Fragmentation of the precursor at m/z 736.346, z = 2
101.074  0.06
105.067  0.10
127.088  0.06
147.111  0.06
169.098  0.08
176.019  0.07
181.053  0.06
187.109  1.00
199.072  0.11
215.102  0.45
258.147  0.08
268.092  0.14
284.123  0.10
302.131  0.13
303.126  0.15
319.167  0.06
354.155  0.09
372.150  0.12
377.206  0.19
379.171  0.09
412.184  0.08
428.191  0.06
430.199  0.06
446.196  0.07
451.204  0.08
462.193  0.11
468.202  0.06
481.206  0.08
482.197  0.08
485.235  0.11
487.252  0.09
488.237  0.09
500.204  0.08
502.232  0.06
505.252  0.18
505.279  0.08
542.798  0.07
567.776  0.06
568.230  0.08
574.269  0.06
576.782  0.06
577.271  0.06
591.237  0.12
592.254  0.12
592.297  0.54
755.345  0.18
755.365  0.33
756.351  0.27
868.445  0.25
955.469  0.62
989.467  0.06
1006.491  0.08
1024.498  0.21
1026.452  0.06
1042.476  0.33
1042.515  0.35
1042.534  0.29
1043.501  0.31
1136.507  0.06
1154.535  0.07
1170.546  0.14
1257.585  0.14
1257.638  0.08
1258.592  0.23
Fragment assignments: 147.111 = y1 +K; 377.206 = y3 +TE; 505.252 = y4 +Q; 592.297 = y5 +S; 755.365 = y6 +Y; 868.445 = y7 +I; 955.469 = y8 +S; 1042.515 = y9 +S; 1170.546 = y10 +Q; 1257.585 = y11 +S; 215.102 = b2 +DV; 302.131 = b3 +S; 430.199 = b4 +Q; 258.147 = y2-H2O; 487.252 = y4-H2O; 488.237 = y4-NH3; 1024.498 = y9-H2O; 576.782 = y10-H2O++; 577.271 = y10-NH3++; 284.123 = b3-H2O; 412.184 = b4-H2O; 500.204 = b5-NH3; 187.109 = a2
Ranking:
  DVSQSSIYSQTEK (confidence 99%)
Matched intensity: 54% | Neutral mass: 1470.677 Da

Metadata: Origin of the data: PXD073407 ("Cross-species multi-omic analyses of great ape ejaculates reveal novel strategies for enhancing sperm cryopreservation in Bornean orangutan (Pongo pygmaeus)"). The study covers Pan troglodytes and Pongo pygmaeus. Conditions of this sample: material: seminal plasma. Digestion protease: trypsin. Data acquired on Orbitrap Fusion.